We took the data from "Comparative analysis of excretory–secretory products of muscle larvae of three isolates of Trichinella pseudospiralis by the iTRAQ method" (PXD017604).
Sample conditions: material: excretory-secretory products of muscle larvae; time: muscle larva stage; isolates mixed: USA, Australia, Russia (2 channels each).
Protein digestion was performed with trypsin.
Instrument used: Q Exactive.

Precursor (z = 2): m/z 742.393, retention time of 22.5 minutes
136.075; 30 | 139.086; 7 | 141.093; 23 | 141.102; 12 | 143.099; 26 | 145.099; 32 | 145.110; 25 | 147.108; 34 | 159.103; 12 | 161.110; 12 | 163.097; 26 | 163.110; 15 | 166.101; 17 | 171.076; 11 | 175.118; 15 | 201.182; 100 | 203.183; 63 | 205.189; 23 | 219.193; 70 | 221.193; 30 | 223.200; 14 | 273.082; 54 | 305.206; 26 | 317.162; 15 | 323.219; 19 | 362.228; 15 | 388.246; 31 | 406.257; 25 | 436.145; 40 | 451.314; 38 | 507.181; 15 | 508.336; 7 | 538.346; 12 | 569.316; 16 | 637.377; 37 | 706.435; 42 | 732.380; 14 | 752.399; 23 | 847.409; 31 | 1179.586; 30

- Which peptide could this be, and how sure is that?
    (+304.21)-TYYN(+0.98)GEK(+304.21) (99%)

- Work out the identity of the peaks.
  y1 = 451.31, y3 = 637.38, b4 = 847.41, imm. Y = 136.08, b1 = 406.26, y4 = 752.40, b2 = 569.32, b3 = 732.38

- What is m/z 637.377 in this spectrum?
  The identity of the m/z 637.377 peak is y3: the last 3 residues (GEK), charge 1+.

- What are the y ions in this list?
  y1, y3 and y4.

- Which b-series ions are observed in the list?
  b1, b2, b3 and b4.